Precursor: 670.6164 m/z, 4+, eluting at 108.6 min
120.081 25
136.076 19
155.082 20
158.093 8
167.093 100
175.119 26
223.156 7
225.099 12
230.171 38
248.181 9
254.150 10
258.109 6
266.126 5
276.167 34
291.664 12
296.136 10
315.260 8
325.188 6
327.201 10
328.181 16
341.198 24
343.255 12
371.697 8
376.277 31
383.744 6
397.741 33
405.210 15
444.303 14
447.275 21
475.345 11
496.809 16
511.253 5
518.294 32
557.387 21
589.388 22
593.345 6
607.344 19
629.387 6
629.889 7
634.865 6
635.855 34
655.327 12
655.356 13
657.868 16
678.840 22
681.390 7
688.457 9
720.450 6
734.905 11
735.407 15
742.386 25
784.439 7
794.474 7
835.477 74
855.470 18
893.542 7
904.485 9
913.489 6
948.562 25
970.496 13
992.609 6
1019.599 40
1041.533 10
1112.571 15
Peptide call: [TMT6plex]-LTLYDIAH[Carbamidomethyl]TPGVAADLSHIETR
Confidence in the match: 90%
Matched intensity: 57%
Backbone bonds with an ion: 20 of 21
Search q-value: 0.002
Source protein: Malate dehydrogenase, mitochondrial (Mdh2, P08249)
Species: Mus musculus
Stretches of unproven order: P10-G11
Fragment assignments:
- Imm-Y, 136.076
- internal PG, 155.082
- y1-NH3, 158.093
- y1, 175.119
- internal SH, 225.099
- tag ion, 230.171
- internal PGV, 254.150
- internal AAD, 258.109
- internal AH[Carbamidomethyl], 266.126
- y2, 276.167
- internal H[Carbamidomethyl]T, 296.136
- a1, 315.260
- internal PGVA, 325.188
- y5^2, 328.181
- b1, 343.255
- y6^2, 371.697
- y3, 405.210
- b2, 444.303
- internal PGVAAD, 511.253
- y4, 518.294
- b3, 557.387
- b8^2, 607.344
- y5, 655.356
- b9^2, 657.868
- b4, 720.450
- b11^2, 734.905
- b11^2 iso1, 735.407
- y6, 742.386
- b12^2, 784.439
- b5, 835.477
- y7, 855.470
- b6, 948.562
- y8, 970.496
- b7, 1019.599
- y9, 1041.533
- y10, 1112.571

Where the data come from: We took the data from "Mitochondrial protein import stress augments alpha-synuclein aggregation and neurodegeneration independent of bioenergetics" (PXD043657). This sample is of Mus musculus origin. Sample conditions: material: spinal cord, Triton X-100 insoluble fraction; extract: 0.5% Triton X-100 insoluble fraction. Digestion was done with trypsin. What were the spectra measured on? Orbitrap Fusion Lumos.